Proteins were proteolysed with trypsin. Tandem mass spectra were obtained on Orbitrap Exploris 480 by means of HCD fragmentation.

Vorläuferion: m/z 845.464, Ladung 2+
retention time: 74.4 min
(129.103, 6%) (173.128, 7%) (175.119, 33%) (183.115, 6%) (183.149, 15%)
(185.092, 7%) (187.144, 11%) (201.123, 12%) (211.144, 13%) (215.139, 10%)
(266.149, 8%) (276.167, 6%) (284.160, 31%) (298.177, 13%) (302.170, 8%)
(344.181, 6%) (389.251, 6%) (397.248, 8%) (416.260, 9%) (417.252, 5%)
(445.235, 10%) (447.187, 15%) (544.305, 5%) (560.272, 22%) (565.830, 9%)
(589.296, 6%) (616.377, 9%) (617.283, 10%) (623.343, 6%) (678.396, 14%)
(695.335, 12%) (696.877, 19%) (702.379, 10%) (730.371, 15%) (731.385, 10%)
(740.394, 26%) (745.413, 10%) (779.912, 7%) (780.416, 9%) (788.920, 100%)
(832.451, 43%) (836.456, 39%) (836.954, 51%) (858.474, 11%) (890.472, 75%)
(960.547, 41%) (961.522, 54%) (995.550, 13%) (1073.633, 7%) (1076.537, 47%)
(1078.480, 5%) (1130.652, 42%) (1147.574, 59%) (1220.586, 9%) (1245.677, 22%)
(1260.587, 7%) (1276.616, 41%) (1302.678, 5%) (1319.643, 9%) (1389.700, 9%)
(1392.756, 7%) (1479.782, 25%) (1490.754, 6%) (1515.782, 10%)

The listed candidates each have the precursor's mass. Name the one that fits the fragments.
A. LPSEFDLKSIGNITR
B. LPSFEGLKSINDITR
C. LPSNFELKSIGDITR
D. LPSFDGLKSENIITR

The answer is D, LPSFDGLKSENIITR. Totals of matched b and y ions: 11 for A, 13 for B, 11 for C and 22 for D.

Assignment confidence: 0.99
Explained peaks:
175.119: y1
183.149: a2
185.092: internal PS
187.144: internal IT-28
211.144: b2
215.139: internal IT
276.167: y2
298.177: b3
389.251: y3
447.187: internal PSFD
560.272: b5
565.830: y10(2+)
616.377: y5
623.343: y11(2+)
696.877: y12(2+)
702.379: a7
730.371: b7
731.385: y13-18(2+)
740.394: y13(2+)
745.413: y6
779.912: y14-18(2+)
780.416: y14-18(2+) isotope
788.920: y14(2+)
832.451: y7
836.456: p-18(2+)
836.954: p-17(2+)
858.474: b8
960.547: y8
1073.633: y9
1130.652: y10
1245.677: y11
1392.756: y12
1479.782: y13